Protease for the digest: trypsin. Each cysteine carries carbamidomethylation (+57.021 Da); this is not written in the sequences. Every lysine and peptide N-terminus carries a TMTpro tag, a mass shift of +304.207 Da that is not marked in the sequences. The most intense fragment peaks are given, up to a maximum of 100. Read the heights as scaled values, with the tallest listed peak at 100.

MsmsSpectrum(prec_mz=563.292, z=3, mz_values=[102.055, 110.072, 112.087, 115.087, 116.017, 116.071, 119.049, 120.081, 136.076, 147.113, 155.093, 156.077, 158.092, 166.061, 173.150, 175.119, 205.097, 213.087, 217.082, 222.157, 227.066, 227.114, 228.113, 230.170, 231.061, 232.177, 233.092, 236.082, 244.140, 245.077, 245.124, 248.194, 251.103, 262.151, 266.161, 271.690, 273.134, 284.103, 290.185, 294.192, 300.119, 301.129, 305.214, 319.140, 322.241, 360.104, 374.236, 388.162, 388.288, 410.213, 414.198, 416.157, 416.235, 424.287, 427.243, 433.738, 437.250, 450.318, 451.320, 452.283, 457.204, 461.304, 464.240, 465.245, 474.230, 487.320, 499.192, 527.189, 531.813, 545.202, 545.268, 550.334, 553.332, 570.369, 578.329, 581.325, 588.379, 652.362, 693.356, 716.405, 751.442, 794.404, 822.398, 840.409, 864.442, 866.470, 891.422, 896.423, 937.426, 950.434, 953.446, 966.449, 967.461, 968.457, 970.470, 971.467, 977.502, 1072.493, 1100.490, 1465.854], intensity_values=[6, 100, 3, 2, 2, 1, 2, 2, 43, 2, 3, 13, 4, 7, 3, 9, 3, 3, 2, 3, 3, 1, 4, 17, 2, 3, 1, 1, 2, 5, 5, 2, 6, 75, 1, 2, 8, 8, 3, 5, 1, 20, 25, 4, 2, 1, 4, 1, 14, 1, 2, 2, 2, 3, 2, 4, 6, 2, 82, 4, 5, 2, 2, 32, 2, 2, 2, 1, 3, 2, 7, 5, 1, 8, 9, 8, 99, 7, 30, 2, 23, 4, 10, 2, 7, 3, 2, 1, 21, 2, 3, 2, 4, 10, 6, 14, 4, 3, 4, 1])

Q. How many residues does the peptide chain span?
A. Length: 8 residues.

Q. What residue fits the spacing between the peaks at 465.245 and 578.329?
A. Observed 113.084, residue mass 113.084, matched to leucine or isoleucine (L/I).

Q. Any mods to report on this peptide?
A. Reportable modification: yes; deamidation on N5.

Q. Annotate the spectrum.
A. 451.320 y1 | 588.379 y2 | 751.442 y3 | 866.470 y4 | 433.738 y4^2 | 465.245 b1 | 578.329 b2 | 693.356 b3 | 822.398 b4 | 937.426 b5 | 1100.490 b6 | 570.369 y2-18 | 977.502 y5-18 | 437.250 a1 | 550.334 a2 | 794.404 a4 | 1072.493 a6 | 217.082 internal DE-28 | 227.066 internal DE-18 | 245.077 internal DE | 273.134 internal YH-28 | 301.129 internal YH | 360.104 internal DEN[Deamidated] | 416.157 internal N[Deamidated]YH | 545.202 internal EN[Deamidated]YH | 102.055 Imm-E | 110.072 Imm-H | 136.076 Imm-Y | 305.214 cleaved tag

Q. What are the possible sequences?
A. CLDEN[Deamidated]YHK
Confidence in the match: secure